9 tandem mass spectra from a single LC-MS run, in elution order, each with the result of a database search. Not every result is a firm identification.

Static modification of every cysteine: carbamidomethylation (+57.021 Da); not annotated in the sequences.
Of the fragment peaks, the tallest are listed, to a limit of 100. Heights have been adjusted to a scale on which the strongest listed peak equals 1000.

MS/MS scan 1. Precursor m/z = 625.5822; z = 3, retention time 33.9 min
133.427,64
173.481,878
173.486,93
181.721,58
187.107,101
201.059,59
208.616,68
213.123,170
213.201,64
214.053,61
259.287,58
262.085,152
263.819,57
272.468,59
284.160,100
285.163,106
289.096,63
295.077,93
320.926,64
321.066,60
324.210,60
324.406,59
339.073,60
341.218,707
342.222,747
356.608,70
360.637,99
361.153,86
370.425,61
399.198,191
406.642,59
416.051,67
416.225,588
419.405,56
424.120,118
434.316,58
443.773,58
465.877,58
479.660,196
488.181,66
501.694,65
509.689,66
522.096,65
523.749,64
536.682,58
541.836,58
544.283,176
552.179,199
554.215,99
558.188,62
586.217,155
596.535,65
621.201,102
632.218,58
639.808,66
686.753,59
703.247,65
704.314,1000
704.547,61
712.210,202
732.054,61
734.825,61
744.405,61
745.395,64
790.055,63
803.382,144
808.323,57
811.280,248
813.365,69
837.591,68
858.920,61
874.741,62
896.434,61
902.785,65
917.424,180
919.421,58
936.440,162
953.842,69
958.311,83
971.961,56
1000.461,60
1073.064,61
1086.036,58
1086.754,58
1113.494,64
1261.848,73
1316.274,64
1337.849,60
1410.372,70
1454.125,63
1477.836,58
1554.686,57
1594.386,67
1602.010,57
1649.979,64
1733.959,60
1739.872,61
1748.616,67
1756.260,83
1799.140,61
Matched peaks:
* 416.225 = y4
* 208.616 = y4++
* 544.283 = y5
* 704.314 = y6
* 803.382 = y7
* 917.424 = y8
* 295.077 = b2
* 424.120 = b3
* 552.179 = b4
* 712.210 = b5
* 811.280 = b6
* 958.311 = b7
* 399.198 = y4-NH3
* 1000.461 = y9-CH4SO
* 361.153 = internal VM[Oxidation]N
Ranking:
1) M[Dioxidation]MEQCVM[Oxidation]NVCQPGSR	65%
2) MM[Dioxidation]EQCVM[Oxidation]NVCQPGSR	25%
Organism: Chlamydomonas reinhardtii

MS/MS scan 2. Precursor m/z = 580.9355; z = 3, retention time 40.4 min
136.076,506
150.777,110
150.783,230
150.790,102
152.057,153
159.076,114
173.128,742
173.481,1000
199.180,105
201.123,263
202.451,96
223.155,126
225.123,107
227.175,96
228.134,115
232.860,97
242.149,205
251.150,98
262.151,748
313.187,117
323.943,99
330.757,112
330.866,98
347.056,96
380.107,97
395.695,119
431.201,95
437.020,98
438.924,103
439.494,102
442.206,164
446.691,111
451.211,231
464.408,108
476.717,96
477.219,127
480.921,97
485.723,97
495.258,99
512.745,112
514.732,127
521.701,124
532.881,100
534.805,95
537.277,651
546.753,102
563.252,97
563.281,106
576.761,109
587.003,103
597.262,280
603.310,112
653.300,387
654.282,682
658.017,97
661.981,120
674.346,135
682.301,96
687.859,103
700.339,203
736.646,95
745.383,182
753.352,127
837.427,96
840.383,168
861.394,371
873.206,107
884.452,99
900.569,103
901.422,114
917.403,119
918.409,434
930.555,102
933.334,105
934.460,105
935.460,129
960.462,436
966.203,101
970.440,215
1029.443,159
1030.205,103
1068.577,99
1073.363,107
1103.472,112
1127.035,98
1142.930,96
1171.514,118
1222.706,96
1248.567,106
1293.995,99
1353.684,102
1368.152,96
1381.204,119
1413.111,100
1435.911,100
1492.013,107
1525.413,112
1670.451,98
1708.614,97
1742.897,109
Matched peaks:
* 262.151 = y2
* 597.262 = y5
* 654.282 = y6
* 753.352 = y7
* 840.383 = y8
* 251.150 = b2
* 537.277 = b5
* 700.339 = b6
* 901.422 = b8
* 451.211 = b8++
* 442.206 = b8-H2O++
* 970.440 = b9-H2O
* 485.723 = b9-H2O++
* 223.155 = a2
* 136.076 = immonium Y
Ranking:
1) HLSQAYNSSVGGYN[Deamidated]SR	98%
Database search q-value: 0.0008
Organism: Chlamydomonas reinhardtii

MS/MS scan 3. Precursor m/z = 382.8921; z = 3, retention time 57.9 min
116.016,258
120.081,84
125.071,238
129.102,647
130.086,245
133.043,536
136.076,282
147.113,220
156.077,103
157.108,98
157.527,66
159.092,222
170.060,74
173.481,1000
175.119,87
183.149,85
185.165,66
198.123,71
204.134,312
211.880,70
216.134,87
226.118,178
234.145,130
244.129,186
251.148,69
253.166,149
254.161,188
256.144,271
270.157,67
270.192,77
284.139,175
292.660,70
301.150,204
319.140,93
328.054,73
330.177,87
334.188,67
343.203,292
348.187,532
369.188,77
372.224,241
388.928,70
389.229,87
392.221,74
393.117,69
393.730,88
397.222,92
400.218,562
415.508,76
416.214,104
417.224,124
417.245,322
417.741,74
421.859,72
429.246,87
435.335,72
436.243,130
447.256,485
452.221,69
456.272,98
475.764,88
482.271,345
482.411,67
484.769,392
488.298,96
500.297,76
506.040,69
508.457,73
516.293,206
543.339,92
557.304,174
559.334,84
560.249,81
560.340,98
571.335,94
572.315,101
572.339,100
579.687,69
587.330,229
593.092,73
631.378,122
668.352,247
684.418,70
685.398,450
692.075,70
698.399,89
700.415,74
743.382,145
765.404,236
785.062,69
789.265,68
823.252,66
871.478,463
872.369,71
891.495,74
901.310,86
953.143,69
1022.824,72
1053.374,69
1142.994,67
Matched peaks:
* 147.113 = y1
* 234.145 = y2
* 348.187 = y4
* 447.256 = y5
* 560.340 = y6
* 631.378 = y7
* 270.157 = b2
* 417.224 = b3
* 516.293 = b4
* 587.330 = b5
* 700.415 = b6
* 129.102 = y1-H2O
* 130.086 = y1-NH3
* 216.134 = y2-H2O
* 330.177 = y4-H2O
* 429.246 = y5-H2O
* 389.229 = a3
* 488.298 = a4
* 559.334 = a5
* 120.081 = immonium F
Ranking:
1) RP[Oxidation]FVAIVGGSK	70%

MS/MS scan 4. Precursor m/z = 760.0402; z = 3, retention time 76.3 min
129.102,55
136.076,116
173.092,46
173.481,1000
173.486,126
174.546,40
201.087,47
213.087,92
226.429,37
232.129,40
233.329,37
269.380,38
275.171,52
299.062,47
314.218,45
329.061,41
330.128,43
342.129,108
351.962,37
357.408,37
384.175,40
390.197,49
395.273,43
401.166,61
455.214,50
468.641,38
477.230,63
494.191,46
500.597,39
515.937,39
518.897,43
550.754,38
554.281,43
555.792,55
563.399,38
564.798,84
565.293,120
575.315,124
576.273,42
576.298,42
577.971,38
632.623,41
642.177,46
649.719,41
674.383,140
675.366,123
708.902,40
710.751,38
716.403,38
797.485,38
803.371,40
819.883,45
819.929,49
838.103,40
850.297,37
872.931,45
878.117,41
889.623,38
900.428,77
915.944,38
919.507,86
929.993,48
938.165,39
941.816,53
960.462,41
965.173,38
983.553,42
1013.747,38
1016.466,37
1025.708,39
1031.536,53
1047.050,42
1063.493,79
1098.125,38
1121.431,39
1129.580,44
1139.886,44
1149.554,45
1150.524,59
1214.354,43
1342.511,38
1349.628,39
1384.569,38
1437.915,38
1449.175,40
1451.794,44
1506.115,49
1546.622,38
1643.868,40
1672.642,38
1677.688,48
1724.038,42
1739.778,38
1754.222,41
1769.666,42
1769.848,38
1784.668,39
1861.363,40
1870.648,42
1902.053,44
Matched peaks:
* 275.171 = y3
* 575.315 = y6
* 674.383 = y7
* 1031.536 = y10
* 564.798 = y11++
* 900.428 = b8
* 1063.493 = b9
* 1150.524 = b10
* 129.102 = y1-H2O
* 555.792 = y11-H2O++
* 136.076 = immonium Y
Ranking:
1) LKEDN[Deamidated]GLEYSPDEIVVSNGAK	80%

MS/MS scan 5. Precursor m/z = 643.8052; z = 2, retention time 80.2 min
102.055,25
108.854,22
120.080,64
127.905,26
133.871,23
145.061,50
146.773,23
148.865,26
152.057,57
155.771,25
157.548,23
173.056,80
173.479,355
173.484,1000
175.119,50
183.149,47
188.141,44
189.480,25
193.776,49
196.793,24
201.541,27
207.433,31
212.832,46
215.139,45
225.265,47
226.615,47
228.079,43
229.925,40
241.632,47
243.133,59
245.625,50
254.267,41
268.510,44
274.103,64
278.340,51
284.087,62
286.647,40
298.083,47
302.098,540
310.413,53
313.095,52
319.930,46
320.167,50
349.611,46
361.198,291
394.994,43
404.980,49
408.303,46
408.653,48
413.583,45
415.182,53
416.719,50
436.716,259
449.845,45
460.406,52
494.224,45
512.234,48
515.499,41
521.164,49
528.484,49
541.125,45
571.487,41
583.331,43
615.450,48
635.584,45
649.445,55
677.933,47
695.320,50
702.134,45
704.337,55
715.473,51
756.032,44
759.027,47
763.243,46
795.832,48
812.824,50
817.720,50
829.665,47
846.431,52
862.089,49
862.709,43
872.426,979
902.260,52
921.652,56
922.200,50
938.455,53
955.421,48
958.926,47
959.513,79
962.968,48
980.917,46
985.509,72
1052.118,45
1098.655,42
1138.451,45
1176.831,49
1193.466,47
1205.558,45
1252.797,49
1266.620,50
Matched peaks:
* 175.119 = y1
* 361.198 = y2
* 704.337 = y5
* 872.426 = y7
* 436.716 = y7++
* 985.509 = y8
* 173.056 = b2
* 302.098 = b3
* 415.182 = b4
* 512.234 = b5
* 284.087 = b3-H2O
* 494.224 = b5-H2O
* 145.061 = a2
* 274.103 = a3
* 102.055 = immonium E
Ranking:
1) DGELPAEVDWR	99%
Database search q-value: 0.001
Organism: Chlamydomonas reinhardtii

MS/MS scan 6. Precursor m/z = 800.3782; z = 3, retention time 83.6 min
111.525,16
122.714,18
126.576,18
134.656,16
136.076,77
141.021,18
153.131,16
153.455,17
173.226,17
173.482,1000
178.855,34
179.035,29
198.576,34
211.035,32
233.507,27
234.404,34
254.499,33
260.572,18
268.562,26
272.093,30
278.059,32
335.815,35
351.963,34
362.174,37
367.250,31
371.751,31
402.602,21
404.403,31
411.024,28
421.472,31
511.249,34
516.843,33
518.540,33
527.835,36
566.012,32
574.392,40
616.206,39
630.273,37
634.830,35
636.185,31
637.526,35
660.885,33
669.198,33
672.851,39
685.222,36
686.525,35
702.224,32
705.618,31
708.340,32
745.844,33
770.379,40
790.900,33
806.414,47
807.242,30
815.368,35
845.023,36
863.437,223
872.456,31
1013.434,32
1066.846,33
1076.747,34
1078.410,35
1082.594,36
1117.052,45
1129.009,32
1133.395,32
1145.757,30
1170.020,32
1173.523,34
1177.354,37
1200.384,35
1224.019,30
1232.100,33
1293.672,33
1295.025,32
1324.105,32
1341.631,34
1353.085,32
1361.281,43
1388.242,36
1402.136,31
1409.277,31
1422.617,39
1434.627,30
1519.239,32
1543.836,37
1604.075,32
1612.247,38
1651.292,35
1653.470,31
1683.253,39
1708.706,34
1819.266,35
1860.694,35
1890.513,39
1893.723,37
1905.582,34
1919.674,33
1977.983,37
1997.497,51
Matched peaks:
* 806.414 = y9
* 863.437 = y10
* 1013.434 = b10
* 1422.617 = b13
* 136.076 = immonium Y
Ranking:
1) VAAQVDDGPCVM[Oxidation]YIGGGGAGNFVK at M+1	60%

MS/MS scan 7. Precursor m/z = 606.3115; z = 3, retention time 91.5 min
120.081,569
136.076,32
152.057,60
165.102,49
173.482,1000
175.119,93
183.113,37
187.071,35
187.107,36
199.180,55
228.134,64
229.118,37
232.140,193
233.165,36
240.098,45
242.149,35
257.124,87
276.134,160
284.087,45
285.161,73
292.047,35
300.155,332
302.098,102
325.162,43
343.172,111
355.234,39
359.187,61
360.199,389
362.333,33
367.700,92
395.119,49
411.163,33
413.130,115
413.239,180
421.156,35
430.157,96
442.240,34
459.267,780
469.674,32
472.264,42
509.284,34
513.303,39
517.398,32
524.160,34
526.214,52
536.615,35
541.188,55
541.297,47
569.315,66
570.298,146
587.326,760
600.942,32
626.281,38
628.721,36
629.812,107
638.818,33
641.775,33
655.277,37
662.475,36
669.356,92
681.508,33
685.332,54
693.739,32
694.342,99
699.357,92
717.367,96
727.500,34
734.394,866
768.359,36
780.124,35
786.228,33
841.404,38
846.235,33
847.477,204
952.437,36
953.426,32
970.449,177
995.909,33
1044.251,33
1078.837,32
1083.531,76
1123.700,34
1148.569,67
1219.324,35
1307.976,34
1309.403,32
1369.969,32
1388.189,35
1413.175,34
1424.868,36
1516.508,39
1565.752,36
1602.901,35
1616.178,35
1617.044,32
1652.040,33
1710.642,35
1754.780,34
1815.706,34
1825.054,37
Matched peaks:
* 175.119 = y1
* 232.140 = y2
* 360.199 = y3
* 459.267 = y4
* 587.326 = y5
* 734.394 = y6
* 367.700 = y6++
* 847.477 = y7
* 1148.569 = y10
* 638.818 = y11++
* 187.071 = b2
* 300.155 = b3
* 413.239 = b4
* 541.297 = b5
* 669.356 = b6
* 841.404 = b8
* 970.449 = b9
* 1083.531 = b10
* 343.172 = y3-NH3
* 442.240 = y4-NH3
* 570.298 = y5-NH3
* 717.367 = y6-NH3
* 359.187 = y6-NH3++
* 629.812 = y11-H2O++
* 952.437 = b9-H2O
* 953.426 = b9-NH3
* 513.303 = a5
* 228.134 = internal QV
* 229.118 = internal DL
* 242.149 = internal LQ
* 257.124 = internal QQ
* 276.134 = internal FQ
* 284.087 = internal N[Deamidated]GE-H2O
* 302.098 = internal N[Deamidated]GE
* 355.234 = internal LLQ
* 430.157 = internal QN[Deamidated]GE
* 120.081 = immonium F
Ranking:
1) ADLLQQN[Deamidated]GEIFQVQGR	98%
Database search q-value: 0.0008

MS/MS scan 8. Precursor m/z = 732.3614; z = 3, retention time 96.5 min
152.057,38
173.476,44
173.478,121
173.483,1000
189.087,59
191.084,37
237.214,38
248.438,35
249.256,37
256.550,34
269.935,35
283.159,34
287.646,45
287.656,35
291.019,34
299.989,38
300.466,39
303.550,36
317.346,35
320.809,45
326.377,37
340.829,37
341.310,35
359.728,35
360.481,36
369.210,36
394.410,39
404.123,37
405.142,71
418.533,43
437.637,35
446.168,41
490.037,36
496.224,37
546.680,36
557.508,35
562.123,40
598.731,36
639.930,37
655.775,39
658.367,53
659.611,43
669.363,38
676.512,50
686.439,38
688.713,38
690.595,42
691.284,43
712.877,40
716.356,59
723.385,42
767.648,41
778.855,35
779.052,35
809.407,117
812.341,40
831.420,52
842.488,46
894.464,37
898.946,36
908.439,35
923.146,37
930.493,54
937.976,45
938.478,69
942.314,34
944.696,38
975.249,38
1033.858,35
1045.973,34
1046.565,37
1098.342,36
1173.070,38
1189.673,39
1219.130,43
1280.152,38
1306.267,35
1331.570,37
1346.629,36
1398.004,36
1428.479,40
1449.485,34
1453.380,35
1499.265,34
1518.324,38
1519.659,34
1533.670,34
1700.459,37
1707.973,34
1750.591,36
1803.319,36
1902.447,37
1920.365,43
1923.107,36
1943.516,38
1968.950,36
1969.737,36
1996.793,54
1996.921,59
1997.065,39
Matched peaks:
* 658.367 = y5
* 842.488 = y7
* 716.356 = y12++
* 809.407 = y14++
* 894.464 = y16++
* 937.976 = y17++
* 189.087 = b2
* 446.168 = b5-H2O
* 938.478 = y17++ isotope
Ranking:
1) TSMSGISVSDQCVAIFNHIK at M+1	90%
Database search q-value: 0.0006

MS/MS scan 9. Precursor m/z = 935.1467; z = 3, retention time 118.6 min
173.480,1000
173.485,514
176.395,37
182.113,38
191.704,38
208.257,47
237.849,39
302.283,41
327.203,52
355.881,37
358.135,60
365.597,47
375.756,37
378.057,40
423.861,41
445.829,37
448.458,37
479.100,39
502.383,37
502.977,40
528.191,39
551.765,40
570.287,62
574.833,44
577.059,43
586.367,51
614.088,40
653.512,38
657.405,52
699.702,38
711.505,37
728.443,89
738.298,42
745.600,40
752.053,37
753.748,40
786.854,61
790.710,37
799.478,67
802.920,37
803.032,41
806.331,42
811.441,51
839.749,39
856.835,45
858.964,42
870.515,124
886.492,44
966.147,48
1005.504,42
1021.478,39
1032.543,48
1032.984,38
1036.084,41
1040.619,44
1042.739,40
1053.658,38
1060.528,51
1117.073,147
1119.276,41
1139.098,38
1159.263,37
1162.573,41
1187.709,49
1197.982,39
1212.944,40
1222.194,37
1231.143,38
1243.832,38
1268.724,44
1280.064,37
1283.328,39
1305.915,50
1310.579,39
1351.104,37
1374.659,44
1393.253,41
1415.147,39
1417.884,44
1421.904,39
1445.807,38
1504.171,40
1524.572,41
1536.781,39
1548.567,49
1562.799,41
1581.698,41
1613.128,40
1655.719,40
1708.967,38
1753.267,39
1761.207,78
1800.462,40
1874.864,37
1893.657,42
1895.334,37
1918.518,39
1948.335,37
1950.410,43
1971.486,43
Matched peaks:
* 586.367 = y6
* 657.405 = y7
* 728.443 = y8
* 799.478 = y9
* 870.515 = y10
* 1040.619 = y12
* 1268.724 = y14
* 1117.073 = y23++
* 327.203 = b3
* 570.287 = b5
Ranking:
1) VINQDPPATCHSDVVEAVAAAAGALGLR at M+1	90%
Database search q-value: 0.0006
Organism: Chlamydomonas reinhardtii

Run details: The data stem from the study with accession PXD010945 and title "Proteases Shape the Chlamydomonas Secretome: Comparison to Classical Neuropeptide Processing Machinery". Species of origin: Chlamydomonas reinhardtii. Sample conditions: material: soluble secretome of mating gametes; extract: SDS-PAGE gel slice, tryptic digest. Proteins were cut into peptides with trypsin. MS2 spectra: HCD, acquired on Orbitrap Fusion.